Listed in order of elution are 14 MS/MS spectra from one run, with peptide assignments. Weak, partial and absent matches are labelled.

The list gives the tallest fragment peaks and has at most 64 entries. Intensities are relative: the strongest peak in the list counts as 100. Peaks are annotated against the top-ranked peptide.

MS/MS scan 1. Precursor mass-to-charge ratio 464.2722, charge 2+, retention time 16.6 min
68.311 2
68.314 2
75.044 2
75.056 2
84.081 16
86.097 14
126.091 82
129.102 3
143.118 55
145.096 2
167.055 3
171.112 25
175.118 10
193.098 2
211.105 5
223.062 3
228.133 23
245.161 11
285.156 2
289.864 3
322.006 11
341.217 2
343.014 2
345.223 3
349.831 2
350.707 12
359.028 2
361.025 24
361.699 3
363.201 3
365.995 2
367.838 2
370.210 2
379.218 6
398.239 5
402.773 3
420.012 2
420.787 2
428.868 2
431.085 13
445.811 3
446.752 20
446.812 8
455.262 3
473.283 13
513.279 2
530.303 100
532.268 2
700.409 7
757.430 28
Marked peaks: no assignments
Top hit: not identified
Observed mass: 926.530 Da

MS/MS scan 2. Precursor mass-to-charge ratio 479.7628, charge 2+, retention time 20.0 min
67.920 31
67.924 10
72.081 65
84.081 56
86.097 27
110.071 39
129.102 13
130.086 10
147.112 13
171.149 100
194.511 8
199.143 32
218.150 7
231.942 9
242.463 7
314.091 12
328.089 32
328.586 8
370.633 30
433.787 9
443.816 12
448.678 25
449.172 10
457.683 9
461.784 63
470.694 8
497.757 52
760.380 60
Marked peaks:
y1 +K	147.112
y2 +A	218.150
y7	760.380
b2 +VV	199.143
y1-H2O	129.102
y1-NH3	130.086
a2	171.149
imm(V)	72.081
imm(K-NH3)	84.081
imm(L/I)	86.097
Top hit: VVGEENLAK
Estimated confidence: possible, 60%
Alternatives: none close
Observed mass: 957.511 Da

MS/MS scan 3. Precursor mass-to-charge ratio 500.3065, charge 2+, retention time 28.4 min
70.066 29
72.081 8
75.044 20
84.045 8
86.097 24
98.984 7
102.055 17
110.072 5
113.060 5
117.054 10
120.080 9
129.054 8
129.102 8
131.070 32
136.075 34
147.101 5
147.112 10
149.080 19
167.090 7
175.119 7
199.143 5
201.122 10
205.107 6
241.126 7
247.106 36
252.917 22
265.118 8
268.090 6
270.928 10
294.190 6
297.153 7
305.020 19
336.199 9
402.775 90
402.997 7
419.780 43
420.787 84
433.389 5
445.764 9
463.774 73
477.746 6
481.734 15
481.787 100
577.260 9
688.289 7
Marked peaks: no assignments
Top hit: unidentified
Observed mass: 998.598 Da

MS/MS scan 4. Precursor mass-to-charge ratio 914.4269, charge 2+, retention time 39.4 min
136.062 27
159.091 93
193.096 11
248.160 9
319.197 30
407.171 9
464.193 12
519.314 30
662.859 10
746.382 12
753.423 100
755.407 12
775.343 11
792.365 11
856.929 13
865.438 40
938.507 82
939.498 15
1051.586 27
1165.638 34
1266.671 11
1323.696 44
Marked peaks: no assignments
Top hit: unassigned
Observed mass: 1826.839 Da

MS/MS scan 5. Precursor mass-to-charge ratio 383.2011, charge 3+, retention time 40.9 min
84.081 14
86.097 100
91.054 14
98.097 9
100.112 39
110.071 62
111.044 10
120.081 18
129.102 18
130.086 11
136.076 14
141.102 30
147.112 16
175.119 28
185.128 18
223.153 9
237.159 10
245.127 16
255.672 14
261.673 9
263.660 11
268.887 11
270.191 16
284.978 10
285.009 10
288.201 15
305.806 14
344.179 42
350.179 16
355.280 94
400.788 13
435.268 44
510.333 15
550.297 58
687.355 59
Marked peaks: no assignments
Top hit: unassigned
Observed mass: 1146.581 Da

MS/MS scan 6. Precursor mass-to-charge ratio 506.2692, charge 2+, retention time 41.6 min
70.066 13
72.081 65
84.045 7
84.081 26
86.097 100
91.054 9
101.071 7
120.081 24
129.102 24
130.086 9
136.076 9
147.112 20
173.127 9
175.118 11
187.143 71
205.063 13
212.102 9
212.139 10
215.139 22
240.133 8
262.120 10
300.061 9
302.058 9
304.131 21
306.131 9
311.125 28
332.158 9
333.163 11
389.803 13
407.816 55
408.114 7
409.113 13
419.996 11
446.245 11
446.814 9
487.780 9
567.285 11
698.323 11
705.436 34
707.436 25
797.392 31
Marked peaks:
y1 +R	175.118
y5	567.285
y6 +M	698.323
y7 +V	797.392
b2 +TI	215.139
a2	187.143
imm(V)	72.081
imm(L/I)	86.097
imm(F)	120.081
Top hit: TIVMTSFGR
Estimated confidence: likely, 65%
Alternatives: none close
Observed mass: 1010.524 Da

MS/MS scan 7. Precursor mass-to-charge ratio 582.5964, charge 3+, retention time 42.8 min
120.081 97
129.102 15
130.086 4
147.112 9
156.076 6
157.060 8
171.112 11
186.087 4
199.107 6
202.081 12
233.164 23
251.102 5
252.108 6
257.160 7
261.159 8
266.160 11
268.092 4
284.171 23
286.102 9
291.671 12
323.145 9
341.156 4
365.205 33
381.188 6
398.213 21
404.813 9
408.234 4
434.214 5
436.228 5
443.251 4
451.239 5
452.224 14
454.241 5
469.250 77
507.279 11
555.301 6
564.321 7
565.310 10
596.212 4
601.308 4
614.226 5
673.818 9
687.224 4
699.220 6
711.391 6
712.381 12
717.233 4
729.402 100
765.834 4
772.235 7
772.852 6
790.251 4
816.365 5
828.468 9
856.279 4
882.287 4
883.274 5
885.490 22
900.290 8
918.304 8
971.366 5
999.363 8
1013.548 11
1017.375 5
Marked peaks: no assignments
Top hit: not identified
Observed mass: 1744.767 Da

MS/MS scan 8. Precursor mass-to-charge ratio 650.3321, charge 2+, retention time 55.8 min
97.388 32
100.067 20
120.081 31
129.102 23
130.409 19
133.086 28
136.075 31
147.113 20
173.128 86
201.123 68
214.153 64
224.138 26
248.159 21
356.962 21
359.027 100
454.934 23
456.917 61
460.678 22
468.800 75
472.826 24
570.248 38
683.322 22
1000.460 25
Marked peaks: no assignments
Top hit: no confident match
Observed mass: 1298.650 Da

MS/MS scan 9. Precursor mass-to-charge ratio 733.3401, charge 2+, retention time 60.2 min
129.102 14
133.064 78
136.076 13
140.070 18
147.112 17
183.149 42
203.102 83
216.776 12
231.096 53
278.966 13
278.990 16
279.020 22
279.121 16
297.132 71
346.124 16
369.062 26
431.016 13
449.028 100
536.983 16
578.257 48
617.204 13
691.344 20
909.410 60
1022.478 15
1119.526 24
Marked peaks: no assignments
Top hit: no peptide assigned
Observed mass: 1464.666 Da

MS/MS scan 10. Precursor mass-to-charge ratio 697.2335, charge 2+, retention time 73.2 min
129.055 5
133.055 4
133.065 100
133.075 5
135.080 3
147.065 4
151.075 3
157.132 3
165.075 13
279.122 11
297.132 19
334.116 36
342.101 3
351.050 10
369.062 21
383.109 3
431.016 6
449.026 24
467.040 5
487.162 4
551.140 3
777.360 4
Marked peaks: no assignments
Top hit: unidentified
Observed mass: 1392.452 Da

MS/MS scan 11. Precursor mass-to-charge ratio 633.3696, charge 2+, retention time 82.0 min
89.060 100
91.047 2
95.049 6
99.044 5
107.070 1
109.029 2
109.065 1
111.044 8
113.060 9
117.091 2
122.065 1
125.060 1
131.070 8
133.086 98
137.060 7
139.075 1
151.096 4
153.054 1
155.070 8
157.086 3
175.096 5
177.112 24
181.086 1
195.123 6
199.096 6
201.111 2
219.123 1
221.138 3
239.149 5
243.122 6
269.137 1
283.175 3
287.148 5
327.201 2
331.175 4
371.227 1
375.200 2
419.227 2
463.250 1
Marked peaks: no assignments
Top hit: unidentified
Observed mass: 1264.725 Da

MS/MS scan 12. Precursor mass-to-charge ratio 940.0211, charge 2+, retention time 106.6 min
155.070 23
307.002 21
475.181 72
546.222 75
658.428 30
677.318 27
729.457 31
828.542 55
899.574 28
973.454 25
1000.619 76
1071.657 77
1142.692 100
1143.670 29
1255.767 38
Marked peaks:
y8	1000.619
y9 +A	1071.657
Top hit: M(ox)YLNGGRAIIPNRFLK
Estimated confidence: possible, 45%
Alternatives: none close
Observed mass: 1878.028 Da

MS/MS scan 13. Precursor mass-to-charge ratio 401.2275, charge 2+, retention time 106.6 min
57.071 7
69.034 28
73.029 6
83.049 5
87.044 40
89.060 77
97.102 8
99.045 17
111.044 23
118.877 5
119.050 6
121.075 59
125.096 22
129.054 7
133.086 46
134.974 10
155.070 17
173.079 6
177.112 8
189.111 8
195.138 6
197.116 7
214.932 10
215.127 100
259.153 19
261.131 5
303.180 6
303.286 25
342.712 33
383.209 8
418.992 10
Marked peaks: no assignments
Top hit: no reliable match
Observed mass: 800.440 Da

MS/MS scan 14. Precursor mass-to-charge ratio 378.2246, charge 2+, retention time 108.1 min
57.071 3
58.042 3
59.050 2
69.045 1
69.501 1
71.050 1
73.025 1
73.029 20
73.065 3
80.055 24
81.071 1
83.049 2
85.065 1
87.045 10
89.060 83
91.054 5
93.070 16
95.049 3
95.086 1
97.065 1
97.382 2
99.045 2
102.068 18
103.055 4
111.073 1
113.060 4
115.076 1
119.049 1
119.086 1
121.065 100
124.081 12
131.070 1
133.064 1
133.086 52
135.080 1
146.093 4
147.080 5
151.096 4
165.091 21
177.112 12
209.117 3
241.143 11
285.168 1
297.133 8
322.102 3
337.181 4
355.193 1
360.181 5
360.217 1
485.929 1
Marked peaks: no assignments
Top hit: unidentified
Observed mass: 754.435 Da

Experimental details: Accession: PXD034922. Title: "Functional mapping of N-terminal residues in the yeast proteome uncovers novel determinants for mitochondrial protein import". Sample from Saccharomyces cerevisiae. The study tests whether N-terminal acetyltransferases NatA, NatB and NatC bind translating ribosomes that make specific sets of proteins, especially mitochondrial precursors for NatC. Protein A-tagged catalytic subunits (Ard1p, Nat3p, Mak3p) were immunoprecipitated by selective translating ribosome affinity purification, with an untagged strain as control. Co-purified proteins were identified by label-free LC-MS/MS in two independent experiments. IgG affinity purification of protein A-tagged NAT subunits with ribosomes; overnight trypsin digestion; nanoLC C18 50 cm column, 98 min gradient; Q Exactive Plus, positive mode, Top20 data-dependent HCD. Experimental condition: strain: BY4741; material: cells; genotype: MAK3-protein A tagged; treatment: bait Mak3p (NatC); extract: IgG affinity purification of translating ribosomes (sel-TRAP). The digest was prepared with trypsin. Fragmentation technique: HCD.